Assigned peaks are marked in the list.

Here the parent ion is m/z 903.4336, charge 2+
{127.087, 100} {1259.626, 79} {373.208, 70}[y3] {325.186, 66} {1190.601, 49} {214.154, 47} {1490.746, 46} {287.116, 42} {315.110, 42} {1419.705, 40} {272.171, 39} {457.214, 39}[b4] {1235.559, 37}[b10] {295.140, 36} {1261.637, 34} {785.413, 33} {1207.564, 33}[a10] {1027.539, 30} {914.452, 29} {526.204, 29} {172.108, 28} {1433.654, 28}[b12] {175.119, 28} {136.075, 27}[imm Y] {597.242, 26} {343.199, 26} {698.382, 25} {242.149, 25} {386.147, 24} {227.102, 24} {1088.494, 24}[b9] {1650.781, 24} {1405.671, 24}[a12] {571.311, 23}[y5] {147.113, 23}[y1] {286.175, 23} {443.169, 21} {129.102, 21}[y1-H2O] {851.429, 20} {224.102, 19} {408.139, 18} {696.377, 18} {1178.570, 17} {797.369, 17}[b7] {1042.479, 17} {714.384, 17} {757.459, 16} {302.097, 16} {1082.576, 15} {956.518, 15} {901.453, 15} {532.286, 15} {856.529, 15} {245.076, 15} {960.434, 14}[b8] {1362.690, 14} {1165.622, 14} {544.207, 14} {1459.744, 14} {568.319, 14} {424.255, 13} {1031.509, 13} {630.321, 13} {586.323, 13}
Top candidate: ARGD[+57.0215]GPWYQFPTPEK (20%); [+57.0215]-ARGDGPWYQFPTPEK (10%); something else (70%)
Measured neutral mass: 1804.853 Da

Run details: Species sampled: Mus musculus. The protease here was trypsin. Fragmentation: HCD; instrument: Q Exactive Plus.